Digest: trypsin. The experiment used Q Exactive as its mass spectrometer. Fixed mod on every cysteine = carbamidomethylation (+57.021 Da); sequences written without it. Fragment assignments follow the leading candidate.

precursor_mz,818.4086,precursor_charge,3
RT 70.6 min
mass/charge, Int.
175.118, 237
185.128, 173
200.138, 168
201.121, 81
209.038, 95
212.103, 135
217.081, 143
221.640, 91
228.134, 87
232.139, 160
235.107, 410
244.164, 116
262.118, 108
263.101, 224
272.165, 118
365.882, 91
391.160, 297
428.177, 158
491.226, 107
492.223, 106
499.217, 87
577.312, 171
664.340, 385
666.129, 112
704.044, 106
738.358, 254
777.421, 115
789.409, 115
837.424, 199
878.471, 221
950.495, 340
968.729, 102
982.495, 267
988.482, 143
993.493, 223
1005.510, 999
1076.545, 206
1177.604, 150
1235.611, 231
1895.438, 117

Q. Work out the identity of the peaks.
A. 175.12 is y1; 232.14 is y2; 235.11 is a2; 263.10 is b2; 391.16 is b3; 577.31 is y5; 664.34 is y6; 777.42 is y7; 878.47 is y8; 950.50 is y17-64^2; 982.50 is y17^2; 993.49 is y9

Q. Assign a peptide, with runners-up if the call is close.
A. DFQVPM(+15.99)RVEVDKDTLSPTFGR - 0.99

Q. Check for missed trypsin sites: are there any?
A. Cleavage was missed after R7 and K12, for a total of 2.

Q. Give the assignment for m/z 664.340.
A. At m/z 664.340: y6, corresponding to the last 6 residues (SPTFGR), charge 1+.

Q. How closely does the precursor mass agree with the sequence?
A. Expected m/z 818.4092; deviation -0.7 ppm.

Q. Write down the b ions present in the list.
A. b2 and b3.